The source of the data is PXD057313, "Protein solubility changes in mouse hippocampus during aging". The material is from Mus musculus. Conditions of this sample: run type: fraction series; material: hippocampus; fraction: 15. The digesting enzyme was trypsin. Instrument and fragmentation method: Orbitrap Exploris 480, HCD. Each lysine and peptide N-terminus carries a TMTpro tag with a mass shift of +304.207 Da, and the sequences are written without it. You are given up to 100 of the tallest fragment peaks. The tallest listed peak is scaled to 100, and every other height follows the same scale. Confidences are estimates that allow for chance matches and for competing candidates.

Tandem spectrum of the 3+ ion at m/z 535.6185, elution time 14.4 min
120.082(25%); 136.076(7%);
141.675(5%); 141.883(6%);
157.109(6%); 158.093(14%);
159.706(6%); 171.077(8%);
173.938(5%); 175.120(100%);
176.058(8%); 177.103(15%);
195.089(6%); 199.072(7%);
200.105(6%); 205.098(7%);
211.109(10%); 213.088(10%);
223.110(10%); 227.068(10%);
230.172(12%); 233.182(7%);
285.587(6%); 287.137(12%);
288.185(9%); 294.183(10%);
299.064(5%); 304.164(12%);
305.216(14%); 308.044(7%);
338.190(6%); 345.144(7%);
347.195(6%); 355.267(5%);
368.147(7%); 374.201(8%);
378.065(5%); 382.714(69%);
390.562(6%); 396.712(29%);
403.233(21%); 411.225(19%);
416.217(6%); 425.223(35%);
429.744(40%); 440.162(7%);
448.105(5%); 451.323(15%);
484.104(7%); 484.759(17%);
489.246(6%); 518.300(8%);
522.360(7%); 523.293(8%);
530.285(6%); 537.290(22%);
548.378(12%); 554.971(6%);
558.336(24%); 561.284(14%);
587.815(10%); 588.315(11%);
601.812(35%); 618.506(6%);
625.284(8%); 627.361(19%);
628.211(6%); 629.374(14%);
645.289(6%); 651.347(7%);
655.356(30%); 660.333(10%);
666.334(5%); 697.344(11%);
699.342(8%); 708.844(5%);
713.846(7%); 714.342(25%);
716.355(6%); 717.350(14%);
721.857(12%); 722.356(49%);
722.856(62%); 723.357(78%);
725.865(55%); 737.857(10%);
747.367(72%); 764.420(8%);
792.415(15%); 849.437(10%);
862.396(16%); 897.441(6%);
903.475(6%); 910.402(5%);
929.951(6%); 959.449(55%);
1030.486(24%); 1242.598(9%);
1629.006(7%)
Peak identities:
y(1): 175.120
y(7): 747.367
y(9): 959.449
b(5)^2: 429.744
b(9)^2: 601.812
b(2)-17: 558.336
y(10): 1030.486
b(8)^2: 537.290
y(3): 403.233
y(8): 862.396
intact tag: 305.216
y(1)-17: 158.093
b(3)-17: 629.374
y(2)-17: 287.137
y(2): 304.164
y(6): 660.333
b(2)^2: 288.185
int. SGAE: 345.144
b(10)^2: 651.347
y(1)-18: 157.109
Sequence: NRAPDSGAEVER [99%]
Formula: C59[13C]7H110N20[15N]2O24
Calculated mass: 1603.8239 Da
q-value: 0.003
Protein match: Microtubule-associated protein 1A (Map1a, Q9QYR6)
Location: 606-617
Organism: Mus musculus
Measured neutral mass: 1603.834 Da